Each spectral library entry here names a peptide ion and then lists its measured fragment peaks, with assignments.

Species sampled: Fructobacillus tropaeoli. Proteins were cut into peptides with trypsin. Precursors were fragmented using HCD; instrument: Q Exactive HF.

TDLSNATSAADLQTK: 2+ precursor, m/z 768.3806
52.935 Th, 20
74.061 Th, 113 a1
84.045 Th, 27 Imm-Q-NH3
84.315 Th, 18
86.097 Th, 999 Imm-L/I
87.056 Th, 44 Imm-N
93.420 Th, 19
113.316 Th, 18
129.066 Th, 20
129.103 Th, 38 y1-H2O
130.086 Th, 24 y1-NH3
147.112 Th, 58 y1
165.373 Th, 23
171.076 Th, 93
171.817 Th, 18
173.129 Th, 26 internal-LS-CO
186.087 Th, 37 internal-NA
189.087 Th, 98 a2
201.123 Th, 118 internal-LS
202.081 Th, 64 internal-SN
212.630 Th, 335
217.082 Th, 459 b2
217.915 Th, 22
229.118 Th, 39 internal-DL
230.150 Th, 29 y2-H2O
243.098 Th, 20
248.161 Th, 146 y2
268.088 Th, 20
273.119 Th, 37 internal-SNA
288.116 Th, 22
297.155 Th, 19
302.168 Th, 36 a3
303.747 Th, 72
312.155 Th, 46 b3-H2O
316.149 Th, 44 internal-DLS
329.142 Th, 26
330.166 Th, 125 b3
339.128 Th, 34
357.140 Th, 23
358.207 Th, 53 y3-H2O
359.192 Th, 61 y3-NH3
376.217 Th, 89 y3
381.175 Th, 34
386.203 Th, 32 internal-LSNA
399.186 Th, 75 b4-H2O
417.198 Th, 85 b4
436.150 Th, 21
446.189 Th, 22
454.158 Th, 25
468.205 Th, 40
486.217 Th, 39
489.303 Th, 155 y4
496.206 Th, 69
514.224 Th, 28
584.272 Th, 27 b6-H2O
585.251 Th, 50 b6-NH3
602.273 Th, 37 b6
604.326 Th, 80 y5
675.366 Th, 88 y6
704.411 Th, 36
746.404 Th, 57 y7
753.223 Th, 23
833.429 Th, 65 y8
1446.439 Th, 20
Estimated probability: 0.99